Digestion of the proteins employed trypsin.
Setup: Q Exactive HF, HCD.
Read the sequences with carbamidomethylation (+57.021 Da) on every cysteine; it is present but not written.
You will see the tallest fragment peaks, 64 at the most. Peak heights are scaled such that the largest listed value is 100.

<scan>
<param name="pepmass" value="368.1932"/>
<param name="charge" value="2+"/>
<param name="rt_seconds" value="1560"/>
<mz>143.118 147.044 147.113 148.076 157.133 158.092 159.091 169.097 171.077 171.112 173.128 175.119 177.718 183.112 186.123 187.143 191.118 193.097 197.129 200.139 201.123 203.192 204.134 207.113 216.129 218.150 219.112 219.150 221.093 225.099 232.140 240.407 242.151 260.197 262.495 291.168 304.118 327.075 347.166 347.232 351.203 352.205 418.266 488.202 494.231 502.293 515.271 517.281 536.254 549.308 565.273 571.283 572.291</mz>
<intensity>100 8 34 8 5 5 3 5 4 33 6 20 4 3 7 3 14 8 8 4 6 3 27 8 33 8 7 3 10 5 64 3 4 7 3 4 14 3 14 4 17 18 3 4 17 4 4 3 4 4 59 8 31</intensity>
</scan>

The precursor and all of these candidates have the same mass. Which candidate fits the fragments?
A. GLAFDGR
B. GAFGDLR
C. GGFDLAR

Answer: A (GLAFDGR).

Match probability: 95%
Ions assigned: a2+ at 143.118, y2+ at 232.140, y5+ at 565.273, b2+ at 171.112, y1+ at 175.119, y4+ at 494.231, y3+ at 347.166, int(AF-CO) at 191.118, int(AF) at 219.112, y1-NH3+ at 158.092, b3+ at 242.151